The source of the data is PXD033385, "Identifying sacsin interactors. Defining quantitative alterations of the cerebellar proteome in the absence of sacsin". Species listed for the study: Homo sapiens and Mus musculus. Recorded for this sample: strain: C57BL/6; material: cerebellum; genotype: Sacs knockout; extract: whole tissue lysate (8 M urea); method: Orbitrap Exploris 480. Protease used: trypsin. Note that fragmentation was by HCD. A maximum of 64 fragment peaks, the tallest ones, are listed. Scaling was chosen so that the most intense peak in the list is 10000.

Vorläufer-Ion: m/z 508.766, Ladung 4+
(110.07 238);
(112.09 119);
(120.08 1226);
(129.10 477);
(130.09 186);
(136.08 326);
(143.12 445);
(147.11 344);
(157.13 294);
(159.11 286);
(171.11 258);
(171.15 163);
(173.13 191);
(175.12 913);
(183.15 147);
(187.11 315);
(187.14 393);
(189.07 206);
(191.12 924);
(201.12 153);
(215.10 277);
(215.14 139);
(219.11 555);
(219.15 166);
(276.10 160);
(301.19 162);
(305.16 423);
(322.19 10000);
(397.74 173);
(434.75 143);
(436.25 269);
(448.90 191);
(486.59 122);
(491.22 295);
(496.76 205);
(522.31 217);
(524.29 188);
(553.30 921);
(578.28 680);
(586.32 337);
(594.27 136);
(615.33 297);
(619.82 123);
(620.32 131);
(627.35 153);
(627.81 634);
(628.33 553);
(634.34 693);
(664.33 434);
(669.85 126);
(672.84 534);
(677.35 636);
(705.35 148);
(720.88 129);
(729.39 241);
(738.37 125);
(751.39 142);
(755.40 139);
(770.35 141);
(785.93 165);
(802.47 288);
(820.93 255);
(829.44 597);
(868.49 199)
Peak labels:
imm(R-NH3) 112.09
y1 175.12
b2 189.07
b3 276.10
y11^3 448.90
y12^3 486.59
y13^3 524.29
y14^3 553.30
y15^3 586.32
y16^3 615.33
y17^3 634.34
y11-NH3^2 664.33
y11^2 672.84
y5 705.35
y12-NH3^2 720.88
y12^2 729.39
y13^2 785.93
y14-NH3^2 820.93
y14^2 829.44
Matches:
1. MGSVSLIPLRGSENEMRR [firm, 99%]
Monoisotopic mass: 2031.0354 Da
Intensity explained: 22%
Cleavages seen: 9 of 17
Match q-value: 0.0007